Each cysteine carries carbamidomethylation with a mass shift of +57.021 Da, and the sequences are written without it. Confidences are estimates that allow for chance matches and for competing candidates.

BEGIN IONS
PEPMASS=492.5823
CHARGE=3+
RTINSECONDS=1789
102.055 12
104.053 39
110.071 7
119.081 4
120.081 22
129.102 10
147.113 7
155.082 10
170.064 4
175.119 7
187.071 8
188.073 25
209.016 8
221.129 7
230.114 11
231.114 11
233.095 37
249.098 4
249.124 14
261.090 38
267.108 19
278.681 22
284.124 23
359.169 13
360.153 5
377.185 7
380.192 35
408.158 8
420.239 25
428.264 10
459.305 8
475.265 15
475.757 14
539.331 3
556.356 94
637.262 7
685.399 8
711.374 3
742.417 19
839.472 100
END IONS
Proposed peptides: {"MEFTQPGEPGRVK": 0.99}
Modifications: none
Formula: C64H102N18O20S
Precursor mass error: +0.8 ppm
Bonds covered: 8 of 12
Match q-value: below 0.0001
Precursor neutral mass: 1474.725 Da
Residues the ladder does not order: M1-E2, T4-Q5, G10-V12
Matched peaks: imm E 102.055, imm M 104.053, imm F 120.081, y1-H2O 129.102, y1 147.113, internal PG 155.082, internal GE 187.071, internal FT-CO 221.129, internal TQ 230.114, internal FT-H2O 231.114, a2 233.095, internal FT 249.124, b2 261.090, y5 2+ 278.681, internal PGE 284.124, internal FTQ-H2O 359.169, internal FTQ 377.185, b3 408.158, y8 2+ 420.239, y4 459.305, y9-H2O 2+ 475.265, y9-NH3 2+ 475.757, y5-NH3 539.331, y5 556.356, b5 637.262, y6 685.399, y7 742.417, y8 839.472

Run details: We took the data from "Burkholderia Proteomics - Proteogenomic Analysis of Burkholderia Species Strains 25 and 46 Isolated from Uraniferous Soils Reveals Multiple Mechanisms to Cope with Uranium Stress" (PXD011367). The sample material stems from Burkholderia sp. H5.7(2011). The digesting enzyme was trypsin. Data were collected on Q Exactive.